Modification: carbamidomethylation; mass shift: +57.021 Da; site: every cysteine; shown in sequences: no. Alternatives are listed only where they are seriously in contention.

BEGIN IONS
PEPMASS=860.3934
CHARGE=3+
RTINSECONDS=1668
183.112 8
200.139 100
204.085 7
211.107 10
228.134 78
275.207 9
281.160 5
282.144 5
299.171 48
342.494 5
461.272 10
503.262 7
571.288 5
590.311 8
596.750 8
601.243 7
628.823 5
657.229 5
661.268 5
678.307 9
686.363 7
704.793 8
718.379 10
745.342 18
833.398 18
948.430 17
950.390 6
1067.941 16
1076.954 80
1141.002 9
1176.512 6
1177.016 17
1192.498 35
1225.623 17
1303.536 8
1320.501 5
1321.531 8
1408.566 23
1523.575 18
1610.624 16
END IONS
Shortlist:
#1 NLAKPGVTSTSDSEDEDDQEGEKK, 0.99
Calculated monoisotopic mass: 2578.1518 Da | Backbone bonds with an ion: 15 of 23 | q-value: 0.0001 | Protein match: PC4 and SFRS1-interacting protein (Psip1, Q99JF8) | Location: 262-285 | Protein's organism: Mus musculus | Measured neutral mass: 2578.158 Da | Residues whose order the peaks leave open: N1-L2, P5-V7, T8-T10, D15-E16, G21-E22
Peak annotations:
mz,ion
200.139,a2
211.107,b2-NH3
228.134,b2
275.207,y2
281.160,b3-H2O
282.144,b3-NH3
299.171,b3
461.272,y4
590.311,y5
596.750,y10²⁺
661.268,y11²⁺
704.793,y12²⁺
718.379,y6
833.398,y7
948.430,y8
950.390,y17²⁺
1067.941,y20-H2O²⁺
1076.954,y20²⁺
1141.002,y21²⁺
1176.512,y22²⁺
1177.016,y22²⁺ iso1
1192.498,y10
1303.536,y11-H2O
1321.531,y11
1408.566,y12
1523.575,y13
1610.624,y14

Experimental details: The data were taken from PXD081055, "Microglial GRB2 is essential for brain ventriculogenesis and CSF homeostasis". The sample derives from Mus musculus. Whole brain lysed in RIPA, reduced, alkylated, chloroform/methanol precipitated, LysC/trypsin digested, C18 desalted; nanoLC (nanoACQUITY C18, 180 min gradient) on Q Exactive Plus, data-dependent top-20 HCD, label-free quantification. Sample details: material: whole brain; genotype: microglia-specific Grb2 knockout (Cx3cr1-Cre Grb2 fl/fl); health: hydrocephalus. Cleaved with trypsin. Instrument: Q Exactive Plus; fragmentation: HCD.